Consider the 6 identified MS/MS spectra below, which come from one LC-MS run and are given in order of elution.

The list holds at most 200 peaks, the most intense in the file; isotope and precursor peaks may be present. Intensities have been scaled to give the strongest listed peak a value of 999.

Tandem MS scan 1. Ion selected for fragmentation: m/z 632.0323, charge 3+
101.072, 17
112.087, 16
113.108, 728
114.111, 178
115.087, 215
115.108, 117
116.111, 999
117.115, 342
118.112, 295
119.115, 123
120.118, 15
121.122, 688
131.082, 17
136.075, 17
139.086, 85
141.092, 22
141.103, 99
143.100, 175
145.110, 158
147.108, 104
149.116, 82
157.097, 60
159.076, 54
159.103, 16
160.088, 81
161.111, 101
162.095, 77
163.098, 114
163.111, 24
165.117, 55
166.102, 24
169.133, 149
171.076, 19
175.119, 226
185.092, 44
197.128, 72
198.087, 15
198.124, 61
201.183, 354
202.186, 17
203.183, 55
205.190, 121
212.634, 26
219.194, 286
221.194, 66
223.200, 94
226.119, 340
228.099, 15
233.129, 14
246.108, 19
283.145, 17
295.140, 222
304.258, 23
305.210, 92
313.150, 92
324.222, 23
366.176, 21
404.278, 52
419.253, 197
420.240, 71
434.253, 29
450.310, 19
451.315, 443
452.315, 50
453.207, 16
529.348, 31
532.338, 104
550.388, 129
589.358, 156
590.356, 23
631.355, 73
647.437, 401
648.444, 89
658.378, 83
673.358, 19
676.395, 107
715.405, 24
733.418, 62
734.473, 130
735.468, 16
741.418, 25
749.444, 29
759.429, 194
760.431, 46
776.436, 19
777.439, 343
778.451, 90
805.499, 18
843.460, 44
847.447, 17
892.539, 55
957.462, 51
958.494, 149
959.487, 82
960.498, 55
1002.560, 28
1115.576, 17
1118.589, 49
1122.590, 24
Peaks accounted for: 101.07 is imm(Q); 113.11 is reporter ion; 114.11 is reporter ion; 115.11 is reporter ion; 116.11 is reporter ion; 117.12 is reporter ion; 118.11 is reporter ion; 119.12 is reporter ion; 120.12 is reporter ion; 121.12 is reporter ion; 228.10 is int(GST-H2O); 246.11 is int(GST); 295.14 is int(PQS-H2O); 305.21 is tag ion; 313.15 is int(PQS); 324.22 is y3++; 419.25 is b1; 451.32 is y1; 452.32 is y1 isotope; 532.34 is b2; 550.39 is y2; 589.36 is b3; 590.36 is b3 isotope; 647.44 is y3; 648.44 is y3 isotope; 658.38 is b4-H2O; 673.36 is y11-NH3++; 676.40 is b4; 734.47 is y4; 749.44 is a5; 759.43 is b5-H2O; 760.43 is b5-H2O isotope; 777.44 is b5; 805.50 is y5; 892.54 is y6; 1002.56 is b7
ID: (+304.21)-NLGSTPQSASPVK(+304.21), 0.99
Theoretical neutral mass: 1893.0781 Da | Cleavages seen: 11 of 12 | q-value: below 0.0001 | From protein: Reticulon (A0A3Q1F6M1) | Protein positions: 248-260

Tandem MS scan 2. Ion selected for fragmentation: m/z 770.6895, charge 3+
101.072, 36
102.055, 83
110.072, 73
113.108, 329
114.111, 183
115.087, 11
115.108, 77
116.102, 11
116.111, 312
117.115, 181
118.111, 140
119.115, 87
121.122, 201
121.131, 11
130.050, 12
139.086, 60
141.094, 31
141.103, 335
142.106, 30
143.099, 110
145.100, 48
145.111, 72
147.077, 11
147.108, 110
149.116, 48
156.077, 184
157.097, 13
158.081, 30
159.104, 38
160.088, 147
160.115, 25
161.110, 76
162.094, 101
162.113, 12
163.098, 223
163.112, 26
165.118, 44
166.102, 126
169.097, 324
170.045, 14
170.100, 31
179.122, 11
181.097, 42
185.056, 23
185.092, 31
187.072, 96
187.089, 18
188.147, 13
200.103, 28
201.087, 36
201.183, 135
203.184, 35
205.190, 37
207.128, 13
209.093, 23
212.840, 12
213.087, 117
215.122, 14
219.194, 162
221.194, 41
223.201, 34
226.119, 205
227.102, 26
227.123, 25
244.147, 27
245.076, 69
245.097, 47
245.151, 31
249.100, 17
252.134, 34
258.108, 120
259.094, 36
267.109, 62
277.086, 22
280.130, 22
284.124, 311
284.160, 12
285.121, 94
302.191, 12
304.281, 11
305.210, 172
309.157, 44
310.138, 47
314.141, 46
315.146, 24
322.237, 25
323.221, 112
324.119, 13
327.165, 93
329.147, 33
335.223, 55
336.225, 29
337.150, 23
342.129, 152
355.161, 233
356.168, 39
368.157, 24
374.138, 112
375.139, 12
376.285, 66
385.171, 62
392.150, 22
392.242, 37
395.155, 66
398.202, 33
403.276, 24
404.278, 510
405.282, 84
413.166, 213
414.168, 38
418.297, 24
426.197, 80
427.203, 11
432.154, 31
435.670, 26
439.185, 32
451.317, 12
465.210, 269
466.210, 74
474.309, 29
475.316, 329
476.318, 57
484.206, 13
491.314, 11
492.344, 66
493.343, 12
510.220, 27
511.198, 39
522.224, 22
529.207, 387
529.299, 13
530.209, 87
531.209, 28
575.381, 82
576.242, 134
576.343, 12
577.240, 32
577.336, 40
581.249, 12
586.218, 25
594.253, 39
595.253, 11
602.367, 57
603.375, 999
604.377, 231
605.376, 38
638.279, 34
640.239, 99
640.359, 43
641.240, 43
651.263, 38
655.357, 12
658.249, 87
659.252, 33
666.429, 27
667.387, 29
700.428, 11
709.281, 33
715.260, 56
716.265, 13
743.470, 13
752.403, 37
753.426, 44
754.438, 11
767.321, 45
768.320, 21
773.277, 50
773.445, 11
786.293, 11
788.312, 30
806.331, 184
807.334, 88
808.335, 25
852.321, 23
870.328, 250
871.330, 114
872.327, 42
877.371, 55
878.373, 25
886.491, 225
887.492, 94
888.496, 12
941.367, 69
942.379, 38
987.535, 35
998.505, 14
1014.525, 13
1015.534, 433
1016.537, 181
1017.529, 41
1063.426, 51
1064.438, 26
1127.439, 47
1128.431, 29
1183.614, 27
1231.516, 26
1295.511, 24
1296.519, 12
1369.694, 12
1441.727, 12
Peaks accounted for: 101.07 is imm(Q); 102.06 is imm(E); 110.07 is imm(H); 113.11 is reporter ion; 114.11 is reporter ion; 115.11 is reporter ion; 116.10 is reporter ion; 116.11 is reporter ion; 117.12 is reporter ion; 118.11 is reporter ion; 119.12 is reporter ion; 121.12 is reporter ion; 156.08 is y1; 226.12 is int(PAG); 227.12 is int(PAG) isotope; 258.11 is int(AGE); 267.11 is y2-H2O; 284.12 is int(PAD); 285.12 is y2; 305.21 is tag ion; 324.12 is int(DEP-H2O); 329.15 is int(AGEA); 342.13 is int(DEP); 355.16 is int(EPAG); 368.16 is y3-CH4SO; 374.14 is int(EPM(+15.99)); 375.14 is int(EPM(+15.99)) isotope; 376.29 is a1; 404.28 is b1; 405.28 is b1 isotope; 413.17 is int(PADE); 414.17 is int(PADE) isotope; 426.20 is int(PAGEA); 427.20 is int(PAGEA) isotope; 432.15 is y3; 435.67 is y7++; 439.19 is int(PDEP); 465.21 is y4-CH4SO; 466.21 is y4-CH4SO isotope; 475.32 is b2; 476.32 is b2 isotope; 510.22 is int(PADEP); 511.20 is y4-H2O; 529.21 is y4; 530.21 is y4 isotope; 531.21 is y4 2nd isotope; 575.38 is a3; 586.22 is int(PDEPM(+15.99)); 594.25 is y5-CH4SO; 595.25 is y5-CH4SO isotope; 603.38 is b3; 604.38 is b3 isotope; 605.38 is b3 2nd isotope; 640.24 is y5-H2O; 641.24 is y5-H2O isotope; 658.25 is y5; 659.25 is y5 isotope; 700.43 is b4; 709.28 is y6-CH4SO; 715.26 is int(PDEPM(+15.99)E); 716.27 is int(PDEPM(+15.99)E) isotope; 773.28 is y6; 806.33 is y7-CH4SO; 807.33 is y7-CH4SO isotope; 808.34 is y7-CH4SO 2nd isotope; 852.32 is y7-H2O; 870.33 is y7; 871.33 is y7 isotope; 872.33 is y7 2nd isotope; 877.37 is y8-CH4SO; 878.37 is y8-CH4SO isotope; 886.49 is b6; 887.49 is b6 isotope; 888.50 is b6 2nd isotope; 941.37 is y8; 987.54 is a7; 998.51 is b7-NH3; 1015.53 is b7; 1016.54 is b7 isotope; 1063.43 is y10-CH4SO; 1064.44 is y10-CH4SO isotope; 1127.44 is y10; 1183.61 is b9; 1231.52 is y12-CH4SO; 1295.51 is y12; 1296.52 is y12 isotope; 1369.69 is b11
ID: (+304.21)-VAQPADEPAGEAPDEPM(+15.99)EH, 0.99
Theoretical neutral mass: 2309.0425 Da | Cleavages seen: 15 of 18 | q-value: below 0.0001 | From protein: Proteasome subunit alpha type (A0A3Q1EZV2) | Protein positions: 244-262

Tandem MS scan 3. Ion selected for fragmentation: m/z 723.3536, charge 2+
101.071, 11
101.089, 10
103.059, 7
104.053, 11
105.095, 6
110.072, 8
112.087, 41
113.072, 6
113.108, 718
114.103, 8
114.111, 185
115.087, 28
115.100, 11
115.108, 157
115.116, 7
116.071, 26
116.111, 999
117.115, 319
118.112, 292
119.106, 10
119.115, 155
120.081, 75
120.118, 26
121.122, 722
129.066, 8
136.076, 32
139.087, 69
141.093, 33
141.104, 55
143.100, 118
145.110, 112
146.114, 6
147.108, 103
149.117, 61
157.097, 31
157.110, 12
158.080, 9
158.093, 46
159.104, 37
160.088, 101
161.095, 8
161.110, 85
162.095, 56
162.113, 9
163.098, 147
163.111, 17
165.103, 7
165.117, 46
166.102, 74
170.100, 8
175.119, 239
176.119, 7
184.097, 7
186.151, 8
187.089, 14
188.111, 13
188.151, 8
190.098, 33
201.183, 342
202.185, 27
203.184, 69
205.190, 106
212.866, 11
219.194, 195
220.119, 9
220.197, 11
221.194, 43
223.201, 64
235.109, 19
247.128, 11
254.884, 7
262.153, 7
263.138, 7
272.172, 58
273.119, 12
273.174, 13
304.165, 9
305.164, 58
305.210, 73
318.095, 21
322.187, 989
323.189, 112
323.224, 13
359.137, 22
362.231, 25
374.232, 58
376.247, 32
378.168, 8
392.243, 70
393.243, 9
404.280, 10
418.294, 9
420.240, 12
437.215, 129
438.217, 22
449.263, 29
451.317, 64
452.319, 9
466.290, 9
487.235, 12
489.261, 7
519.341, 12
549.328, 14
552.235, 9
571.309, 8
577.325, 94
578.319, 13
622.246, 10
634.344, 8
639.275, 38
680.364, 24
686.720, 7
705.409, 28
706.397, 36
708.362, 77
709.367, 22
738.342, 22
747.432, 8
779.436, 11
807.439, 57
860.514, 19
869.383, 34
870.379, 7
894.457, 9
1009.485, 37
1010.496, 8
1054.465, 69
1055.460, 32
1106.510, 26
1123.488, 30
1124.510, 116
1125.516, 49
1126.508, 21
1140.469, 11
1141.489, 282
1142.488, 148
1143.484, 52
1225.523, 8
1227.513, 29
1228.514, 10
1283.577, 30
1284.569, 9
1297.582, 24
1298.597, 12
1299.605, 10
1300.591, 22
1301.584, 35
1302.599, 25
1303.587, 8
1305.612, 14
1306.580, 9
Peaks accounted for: 101.07 is imm(Q); 104.05 is imm(M); 112.09 is imm(R-NH3); 113.11 is reporter ion; 114.10 is reporter ion; 114.11 is reporter ion; 115.11 is reporter ion; 115.12 is reporter ion; 116.11 is reporter ion; 117.12 is reporter ion; 118.11 is reporter ion; 119.11 is reporter ion; 119.12 is reporter ion; 120.12 is reporter ion; 121.12 is reporter ion; 157.11 is y1-H2O; 158.09 is y1-NH3; 175.12 is y1; 305.16 is y2-NH3; 305.21 is tag ion; 318.10 is int(SDD); 322.19 is y2; 323.19 is y2 isotope; 392.24 is b1; 393.24 is b1 isotope; 437.22 is y3; 438.22 is y3 isotope; 449.26 is b2; 549.33 is a3; 552.24 is y4; 577.33 is b3; 622.25 is y5-NH3; 639.28 is y5; 708.36 is b4; 709.37 is b4 isotope; 738.34 is y6; 779.44 is a5; 807.44 is b5; 869.38 is y7; 870.38 is y7 isotope; 894.46 is b6; 1009.49 is b7; 1010.50 is b7 isotope; 1054.47 is y9; 1055.46 is y9 isotope; 1106.51 is b8-H2O; 1124.51 is b8; 1125.52 is b8 isotope
ID: (+304.21)-SGQMVSDDFR, 0.99
Theoretical neutral mass: 1444.6923 Da | Cleavages seen: 9 of 9 | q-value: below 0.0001

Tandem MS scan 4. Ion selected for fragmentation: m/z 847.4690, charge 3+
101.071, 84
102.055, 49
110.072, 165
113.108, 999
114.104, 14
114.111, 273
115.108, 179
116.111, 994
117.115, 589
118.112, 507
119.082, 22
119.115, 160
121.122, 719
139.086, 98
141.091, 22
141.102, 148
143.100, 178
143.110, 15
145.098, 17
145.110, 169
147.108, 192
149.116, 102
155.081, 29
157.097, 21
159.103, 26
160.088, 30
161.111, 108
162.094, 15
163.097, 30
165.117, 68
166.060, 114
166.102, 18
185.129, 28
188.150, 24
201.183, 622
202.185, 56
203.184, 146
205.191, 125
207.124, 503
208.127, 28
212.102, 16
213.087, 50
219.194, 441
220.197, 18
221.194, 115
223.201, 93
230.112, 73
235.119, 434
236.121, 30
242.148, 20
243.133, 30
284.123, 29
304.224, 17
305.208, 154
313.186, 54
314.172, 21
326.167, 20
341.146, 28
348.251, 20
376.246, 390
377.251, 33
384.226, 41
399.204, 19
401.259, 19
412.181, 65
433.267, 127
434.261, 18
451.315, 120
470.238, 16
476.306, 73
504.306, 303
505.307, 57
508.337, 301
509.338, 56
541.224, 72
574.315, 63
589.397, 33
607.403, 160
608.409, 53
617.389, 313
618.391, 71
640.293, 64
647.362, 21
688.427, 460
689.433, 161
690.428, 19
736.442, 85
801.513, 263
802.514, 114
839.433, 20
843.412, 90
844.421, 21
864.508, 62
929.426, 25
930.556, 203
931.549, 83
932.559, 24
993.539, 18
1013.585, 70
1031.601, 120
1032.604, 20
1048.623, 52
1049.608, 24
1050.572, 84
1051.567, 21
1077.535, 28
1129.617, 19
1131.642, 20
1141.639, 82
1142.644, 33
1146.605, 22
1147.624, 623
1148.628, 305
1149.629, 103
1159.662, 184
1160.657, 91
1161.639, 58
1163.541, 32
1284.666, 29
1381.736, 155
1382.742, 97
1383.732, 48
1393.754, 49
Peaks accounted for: 101.07 is imm(Q); 102.06 is imm(E); 110.07 is imm(H); 113.11 is reporter ion; 114.10 is reporter ion; 114.11 is reporter ion; 115.11 is reporter ion; 116.11 is reporter ion; 117.12 is reporter ion; 118.11 is reporter ion; 119.12 is reporter ion; 121.12 is reporter ion; 155.08 is int(PG); 157.10 is int(VG); 185.13 is int(AI); 207.12 is int(PH-CO); 208.13 is int(PH-CO) isotope; 212.10 is int(TQ-H2O); 230.11 is int(TQ); 235.12 is int(PH); 236.12 is int(PH) isotope; 242.15 is int(GAI); 243.13 is int(IE); 284.12 is int(PGE); 313.19 is int(GAIA); 314.17 is int(AIE); 348.25 is a1; 376.25 is b1; 377.25 is b1 isotope; 412.18 is int(PGEQ); 433.27 is b2; 451.32 is y1; 476.31 is a3; 504.31 is b3; 505.31 is b3 isotope; 508.34 is y2; 509.34 is y2 isotope; 541.22 is int(PGEQE); 574.32 is y8++; 589.40 is y3-H2O; 607.40 is y3; 608.41 is y3 isotope; 617.39 is b4; 618.39 is b4 isotope; 640.29 is int(PGEQEV); 688.43 is b5; 689.43 is b5 isotope; 736.44 is y4; 801.51 is b6; 802.51 is b6 isotope; 864.51 is y5; 930.56 is b7; 993.54 is y6; 1013.59 is b8-H2O; 1031.60 is b8; 1032.60 is b8 isotope; 1050.57 is y7; 1051.57 is y7 isotope; 1129.62 is y8-H2O; 1141.64 is b9-H2O; 1142.64 is b9-H2O isotope; 1147.62 is y8; 1148.63 is y8 isotope; 1149.63 is y8 2nd isotope; 1159.66 is b9; 1160.66 is b9 isotope; 1284.67 is y9; 1381.74 is y10; 1382.74 is y10 isotope; 1393.75 is b11
ID: (+304.21)-AGAIAIETQPHPGEQEVGK(+304.21), 0.99
Theoretical neutral mass: 2539.3856 Da | Cleavages seen: 18 of 18 | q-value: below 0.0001 | From protein: Microtubule-associated protein 6b (A0A3Q1F3E5) | Protein positions: 53-71

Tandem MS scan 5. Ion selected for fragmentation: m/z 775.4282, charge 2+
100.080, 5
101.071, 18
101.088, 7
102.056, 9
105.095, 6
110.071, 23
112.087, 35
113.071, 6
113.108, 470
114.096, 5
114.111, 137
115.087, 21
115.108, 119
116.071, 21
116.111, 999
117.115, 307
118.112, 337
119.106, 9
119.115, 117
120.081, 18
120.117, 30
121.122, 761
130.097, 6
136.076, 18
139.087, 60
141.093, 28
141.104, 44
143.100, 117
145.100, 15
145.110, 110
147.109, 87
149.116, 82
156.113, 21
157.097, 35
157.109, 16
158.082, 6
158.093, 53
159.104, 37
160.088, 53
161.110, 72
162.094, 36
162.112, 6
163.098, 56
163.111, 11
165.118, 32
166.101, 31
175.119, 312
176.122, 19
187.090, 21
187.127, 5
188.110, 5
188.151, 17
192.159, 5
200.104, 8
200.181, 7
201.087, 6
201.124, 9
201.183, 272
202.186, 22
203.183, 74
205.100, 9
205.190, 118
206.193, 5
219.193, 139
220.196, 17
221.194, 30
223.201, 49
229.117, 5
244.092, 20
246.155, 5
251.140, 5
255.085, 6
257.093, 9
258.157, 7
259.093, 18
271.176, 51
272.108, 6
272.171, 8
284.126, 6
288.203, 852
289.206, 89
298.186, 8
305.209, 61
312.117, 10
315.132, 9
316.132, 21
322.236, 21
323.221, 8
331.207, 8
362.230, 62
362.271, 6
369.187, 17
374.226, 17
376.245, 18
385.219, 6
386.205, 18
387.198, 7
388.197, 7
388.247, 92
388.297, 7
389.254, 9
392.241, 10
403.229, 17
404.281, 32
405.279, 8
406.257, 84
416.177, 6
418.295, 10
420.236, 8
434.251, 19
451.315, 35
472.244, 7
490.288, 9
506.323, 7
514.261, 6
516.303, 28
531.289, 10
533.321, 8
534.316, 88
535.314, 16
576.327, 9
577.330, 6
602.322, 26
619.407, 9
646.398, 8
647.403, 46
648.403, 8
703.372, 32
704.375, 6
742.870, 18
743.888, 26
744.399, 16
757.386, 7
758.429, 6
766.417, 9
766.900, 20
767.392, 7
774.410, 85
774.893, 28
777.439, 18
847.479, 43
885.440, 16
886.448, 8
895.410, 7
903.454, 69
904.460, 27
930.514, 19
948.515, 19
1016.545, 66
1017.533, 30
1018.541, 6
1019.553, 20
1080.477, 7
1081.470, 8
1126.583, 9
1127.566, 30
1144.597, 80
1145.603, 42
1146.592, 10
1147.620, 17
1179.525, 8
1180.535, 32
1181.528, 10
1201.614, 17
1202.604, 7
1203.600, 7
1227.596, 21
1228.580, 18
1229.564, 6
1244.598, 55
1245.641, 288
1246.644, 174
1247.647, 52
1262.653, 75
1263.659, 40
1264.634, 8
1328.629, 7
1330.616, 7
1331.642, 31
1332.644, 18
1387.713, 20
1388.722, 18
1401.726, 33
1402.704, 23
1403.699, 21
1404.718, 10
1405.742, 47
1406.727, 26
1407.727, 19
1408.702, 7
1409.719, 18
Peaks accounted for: 101.07 is imm(Q); 102.06 is imm(E); 112.09 is imm(R-NH3); 113.11 is reporter ion; 114.11 is reporter ion; 115.11 is reporter ion; 116.11 is reporter ion; 117.12 is reporter ion; 118.11 is reporter ion; 119.11 is reporter ion; 119.12 is reporter ion; 120.12 is reporter ion; 121.12 is reporter ion; 157.11 is y1-H2O; 158.09 is y1-NH3; 175.12 is y1; 176.12 is y1 isotope; 200.10 is int(AQ); 201.09 is int(EA); 201.12 is int(DL-CO); 229.12 is int(DL); 244.09 is int(QD); 271.18 is y2-NH3; 288.20 is y2; 289.21 is y2 isotope; 315.13 is int(AQD); 385.22 is y3-H2O; 386.21 is y3-NH3; 403.23 is y3; 406.26 is b1; 416.18 is int(TAQD); 506.32 is a2; 514.26 is y4-NH3; 516.30 is b2-H2O; 531.29 is y4; 534.32 is b2; 602.32 is y5; 619.41 is a3; 647.40 is b3; 648.40 is b3 isotope; 703.37 is y6; 704.38 is y6 isotope; 757.39 is y7-NH3; 758.43 is b4-H2O; 766.42 is precursor-H2O++; 847.48 is b5; 885.44 is y8-H2O; 886.45 is y8-H2O isotope; 903.45 is y8; 904.46 is y8 isotope; 930.51 is b6-H2O; 948.52 is b6; 1016.55 is y9; 1019.55 is b7; 1126.58 is y10-H2O; 1127.57 is y10-NH3; 1144.60 is y10; 1145.60 is y10 isotope; 1147.62 is b8; 1245.64 is b9-NH3; 1246.64 is b9-NH3 isotope; 1247.65 is b9-NH3 2nd isotope; 1262.65 is b9; 1263.66 is b9 isotope
ID: (+304.21)-TQLEATAQDLR, 0.99
Theoretical neutral mass: 1548.8414 Da | Cleavages seen: 9 of 10 | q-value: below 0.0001 | From protein: Apolipoprotein Eb (A0A3Q1F5C2) | Protein positions: 224-234

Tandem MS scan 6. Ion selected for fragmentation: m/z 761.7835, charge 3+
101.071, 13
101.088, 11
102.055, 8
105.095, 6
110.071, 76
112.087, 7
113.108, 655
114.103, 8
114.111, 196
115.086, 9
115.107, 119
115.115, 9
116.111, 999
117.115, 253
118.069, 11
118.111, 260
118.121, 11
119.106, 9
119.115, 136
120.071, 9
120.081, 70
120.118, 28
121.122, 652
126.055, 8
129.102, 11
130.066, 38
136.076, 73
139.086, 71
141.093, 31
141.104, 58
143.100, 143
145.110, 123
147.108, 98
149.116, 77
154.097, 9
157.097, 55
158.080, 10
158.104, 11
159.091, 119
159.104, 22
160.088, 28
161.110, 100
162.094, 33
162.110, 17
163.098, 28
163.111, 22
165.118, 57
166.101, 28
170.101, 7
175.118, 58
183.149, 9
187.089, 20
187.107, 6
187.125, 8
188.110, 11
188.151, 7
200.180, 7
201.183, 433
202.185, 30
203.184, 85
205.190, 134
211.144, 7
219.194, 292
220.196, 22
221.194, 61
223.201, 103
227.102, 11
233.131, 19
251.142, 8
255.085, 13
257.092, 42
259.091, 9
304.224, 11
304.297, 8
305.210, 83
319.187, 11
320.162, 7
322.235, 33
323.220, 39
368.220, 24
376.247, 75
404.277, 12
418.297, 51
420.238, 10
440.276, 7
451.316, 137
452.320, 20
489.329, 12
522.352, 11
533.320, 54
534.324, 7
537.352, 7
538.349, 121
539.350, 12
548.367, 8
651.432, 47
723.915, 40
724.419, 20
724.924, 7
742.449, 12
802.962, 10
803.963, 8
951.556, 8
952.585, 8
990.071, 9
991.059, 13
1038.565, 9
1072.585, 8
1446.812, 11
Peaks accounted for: 112.09 is imm(R-NH3); 113.11 is reporter ion; 114.10 is reporter ion; 114.11 is reporter ion; 115.11 is reporter ion; 115.12 is reporter ion; 116.11 is reporter ion; 117.12 is reporter ion; 118.11 is reporter ion; 118.12 is reporter ion; 119.11 is reporter ion; 119.12 is reporter ion; 120.12 is reporter ion; 121.12 is reporter ion; 136.08 is imm(Y); 159.09 is imm(W); 305.21 is tag ion; 376.25 is b1; 451.32 is y1; 452.32 is y1 isotope; 489.33 is b2; 538.35 is y2; 539.35 is y2 isotope; 651.43 is y3; 723.92 is b10++; 724.42 is b10++ isotope; 724.92 is b10++ 2nd isotope; 742.45 is b4-NH3; 951.56 is y5; 952.59 is b6-NH3; 1038.57 is y6; 1446.81 is b10
ID: (+304.21)-ALNRPILYSNWLSK(+304.21), 0.99
Theoretical neutral mass: 2282.3360 Da | Cleavages seen: 8 of 13 | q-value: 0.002 | From protein: Cytoplasmic dynein 1 heavy chain 1 (A0A3Q1GM75) | Protein positions: 2856-2869

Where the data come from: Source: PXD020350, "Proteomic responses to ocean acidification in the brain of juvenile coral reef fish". Sample: Acanthochromis polyacanthus. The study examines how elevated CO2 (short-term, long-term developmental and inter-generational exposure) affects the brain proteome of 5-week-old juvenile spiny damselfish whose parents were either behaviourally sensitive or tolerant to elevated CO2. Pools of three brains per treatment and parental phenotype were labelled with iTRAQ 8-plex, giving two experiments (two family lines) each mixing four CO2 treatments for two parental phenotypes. Whole brain proteins from AllPrep flow-through, acetone precipitated, urea lysis, trypsin digestion, Sep-Pak desalting, iTRAQ 8-plex labelling of pooled samples, SCX fractionation into 15 fractions, nanoLC-MS/MS on Q Exactive HF, positive mode, top-10 HCD, three technical replicates. Sample details: material: whole brain; time: juvenile, 5 weeks old; extract: protein, tryptic peptides, SCX fractionated; mixed channels: control and elevated CO2 (short-term, long-term, inter-generational) for sensitive and tolerant parental phenotypes. For digestion, trypsin was used. Mass spectrometer used: Q Exactive HF.